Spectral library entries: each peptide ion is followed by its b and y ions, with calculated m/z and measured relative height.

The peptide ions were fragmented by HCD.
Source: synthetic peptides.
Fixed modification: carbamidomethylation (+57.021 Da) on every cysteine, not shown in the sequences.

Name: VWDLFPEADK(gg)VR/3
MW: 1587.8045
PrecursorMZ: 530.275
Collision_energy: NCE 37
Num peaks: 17
175.119 15 y1
274.187 9 y2
286.155 14 b2
316.180 1 y4++
401.182 45 b3
464.746 46 y7++
514.266 7 b4
516.325 30 y3
538.280 3 y8++
631.352 34 y4
661.334 6 b5
702.389 71 y5
831.432 41 y6
928.485 100 y7
1075.553 8 y8
1188.637 3 y9
1303.664 1 y10

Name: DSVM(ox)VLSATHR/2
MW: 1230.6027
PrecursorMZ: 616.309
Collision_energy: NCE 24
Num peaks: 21
175.119 13 y1
203.066 6 b2
302.135 13 b3
312.178 11 y2
413.226 20 y3
449.170 52 b4
465.745 57 y8++
484.263 28 y4
515.279 43 y9++
548.238 40 b5
558.795 26 y10++
571.295 93 y5
661.323 18 b6
684.379 100 y6
748.355 5 b7
783.447 52 y7
819.392 2 b8
920.439 2 b9
930.483 36 y8
1029.551 2 y9
1057.498 4 b10

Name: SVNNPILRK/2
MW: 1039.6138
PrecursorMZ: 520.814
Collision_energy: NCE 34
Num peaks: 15
147.113 4 y1
187.108 29 b2
301.151 14 b3
303.214 9 y2
313.721 8 y5++
370.742 5 y6++
415.194 5 b4
416.298 9 y3
427.764 13 y7++
477.298 3 y8++
529.382 9 y4
626.435 100 y5
740.478 28 y6
854.521 58 y7
894.516 1 b8

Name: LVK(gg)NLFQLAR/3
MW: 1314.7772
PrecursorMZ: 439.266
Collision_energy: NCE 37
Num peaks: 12
175.119 54 y1
213.160 12 b2
246.156 30 y2
359.240 58 y3
455.298 8 b3
487.299 100 y4
552.320 6 y8++
569.341 8 b4
634.367 42 y5
682.425 10 b5
747.451 13 y6
861.494 14 y7

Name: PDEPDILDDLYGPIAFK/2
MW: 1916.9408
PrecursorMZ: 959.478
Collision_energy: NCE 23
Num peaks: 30
147.113 10 y1
213.087 21 b2
294.181 22 y2
342.130 92 b3
365.218 27 y3
439.182 4 b4
554.209 30 b5
575.355 19 y5
632.377 60 y6
667.293 60 b6
780.377 38 b7
788.917 61 y14++
795.440 35 y7
853.438 50 y15++
895.404 36 b8
908.524 20 y8
1010.431 21 b9
1023.551 45 y9
1123.515 17 b10
1138.578 63 y10
1251.662 83 y11
1286.579 30 b11
1343.600 10 b12
1364.746 22 y12
1479.773 5 y13
1553.737 20 b14
1576.826 100 y14
1624.774 17 b15
1705.868 9 y15
1771.843 4 b16

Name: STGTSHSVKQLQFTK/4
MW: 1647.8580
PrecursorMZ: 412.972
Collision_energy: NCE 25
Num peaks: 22
147.113 5 y1
189.087 13 b2
248.160 3 y2
382.719 2 y6++
395.229 5 y3
405.900 3 y10+++
434.910 7 y11+++
446.766 4 y7++
468.593 8 y12+++
487.600 100 y13+++
496.300 2 y8++
507.254 1 b10++
521.283 23 y14+++
523.287 5 y4
539.816 9 y9++
608.346 6 y10++
636.372 8 y5
651.862 17 y11++
702.386 4 y12++
730.896 5 y13++
764.430 5 y6
892.525 1 y7

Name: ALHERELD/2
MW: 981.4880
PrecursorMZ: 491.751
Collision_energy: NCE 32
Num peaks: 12
134.045 4 y1
185.128 4 b2
322.187 8 b3
368.690 9 b6++
399.691 100 y6++
425.233 3 b7++
456.233 10 y7++
532.273 10 y4
661.315 40 y5
736.374 4 b6
798.374 43 y6
911.458 2 y7